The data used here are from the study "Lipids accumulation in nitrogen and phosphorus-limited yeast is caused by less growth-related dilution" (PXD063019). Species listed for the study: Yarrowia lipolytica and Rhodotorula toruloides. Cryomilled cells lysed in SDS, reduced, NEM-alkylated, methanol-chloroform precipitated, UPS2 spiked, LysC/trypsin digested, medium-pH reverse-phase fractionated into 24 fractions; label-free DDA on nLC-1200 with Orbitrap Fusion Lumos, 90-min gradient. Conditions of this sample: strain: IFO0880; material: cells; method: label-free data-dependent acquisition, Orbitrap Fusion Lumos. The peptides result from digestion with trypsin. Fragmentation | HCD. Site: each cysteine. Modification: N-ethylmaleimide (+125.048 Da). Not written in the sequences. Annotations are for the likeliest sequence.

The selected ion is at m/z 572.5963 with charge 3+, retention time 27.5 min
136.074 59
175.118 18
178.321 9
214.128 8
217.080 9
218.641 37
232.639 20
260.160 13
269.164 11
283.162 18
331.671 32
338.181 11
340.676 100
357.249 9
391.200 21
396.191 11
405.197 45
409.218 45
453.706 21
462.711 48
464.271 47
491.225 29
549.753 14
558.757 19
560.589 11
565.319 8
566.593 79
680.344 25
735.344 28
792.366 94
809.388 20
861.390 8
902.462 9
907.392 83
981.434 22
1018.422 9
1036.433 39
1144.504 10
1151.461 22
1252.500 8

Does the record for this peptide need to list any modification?
Yes, modified as follows: deamidation on N8.

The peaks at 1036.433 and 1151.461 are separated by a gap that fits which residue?
Taking the difference yields 115.028, in agreement with aspartate (D), residue mass 115.027.

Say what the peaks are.
175.12 is y1 +R | 338.18 is y2 +Y | 409.22 is y3 +A | 735.34 is y5 +YY | 792.37 is y6 +G | 907.39 is y7 +N[+0.9840] | 1036.43 is y8 +E | 1151.46 is y9 +D | 1252.50 is y10 +T | 214.13 is b2 +GR | 464.27 is b4 +LH | 232.64 is b4++ | 565.32 is b5 +T | 283.16 is b5++ | 680.34 is b6 +D | 340.68 is b6++ | 809.39 is b7 +E | 405.20 is b7++ | 462.71 is b8++ +N[+0.9840] | 981.43 is b9 +G | 491.23 is b9++ | 1144.50 is b10 +Y | 1018.42 is y8-H2O | 331.67 is b6-H2O++ | 396.19 is b7-H2O++ | 453.71 is b8-H2O++ | 566.59 is precursor-H2O+++ | 217.08 is int. TD | 136.07 is Y immonium

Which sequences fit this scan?
GRLHTDEN[+0.9840]GYYAYR [99%]

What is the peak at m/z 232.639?
That's b4++ at m/z 232.639, in other words the first 4 residues (GRLH), charge 2+.

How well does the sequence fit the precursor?
Taking 572.5973 as the calculated m/z, the error equals -1.7 ppm.

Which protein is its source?
Intradiol ring-cleavage dioxygenase (AAT19DRAFT_12306, A0A2T0AFV7, Rhodotorula toruloides), residues 220 to 233 (other genes whose proteins hold it: 3).